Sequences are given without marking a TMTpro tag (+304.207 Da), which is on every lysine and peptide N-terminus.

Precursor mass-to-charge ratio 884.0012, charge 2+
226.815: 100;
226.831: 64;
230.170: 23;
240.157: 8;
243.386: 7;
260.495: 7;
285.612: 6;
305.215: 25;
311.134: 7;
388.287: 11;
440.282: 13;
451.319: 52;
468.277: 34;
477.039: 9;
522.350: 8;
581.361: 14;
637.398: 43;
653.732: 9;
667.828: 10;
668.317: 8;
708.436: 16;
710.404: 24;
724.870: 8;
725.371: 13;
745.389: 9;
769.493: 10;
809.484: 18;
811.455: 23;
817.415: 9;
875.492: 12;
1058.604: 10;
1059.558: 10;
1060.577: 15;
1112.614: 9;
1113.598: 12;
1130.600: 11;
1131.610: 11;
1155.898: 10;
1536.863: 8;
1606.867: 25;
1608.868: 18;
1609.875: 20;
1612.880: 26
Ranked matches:
- YLETFTAWK [99%]
Mods: only the fixed ones
Chemical formula: C73[13C]14H129N13[15N]4O21
Intensity explained: 39%
From protein: Aerobactin siderophore biosynthesis protein iucB (iucB, Q6MMQ1)
Position in protein: 290-298
Organism: Bdellovibrio bacteriovorus
Stretches of unproven order: none
Labelled peaks: whole tag at 305.215, a1 at 440.282, y1 at 451.319, b1 at 468.277, b2 at 581.361, y2 at 637.398, y3 at 708.436, b3 at 710.404, y4 at 809.484, b4 at 811.455, parent-NH3^2 at 875.492, b6 at 1059.558, b7 at 1130.600, b7 isotope at 1131.610

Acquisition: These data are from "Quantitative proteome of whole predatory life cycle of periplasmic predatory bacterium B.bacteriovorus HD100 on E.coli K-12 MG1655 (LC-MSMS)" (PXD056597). Derived from Bdellovibrio bacteriovorus HD100. Sample details: strain: HD100 and K-12 MG1655; material: cell pellet; genotype: wild type; medium: Ca/HEPES buffer. Proteolytic enzyme: trypsin. The experiment used Orbitrap Fusion Lumos as its mass spectrometer.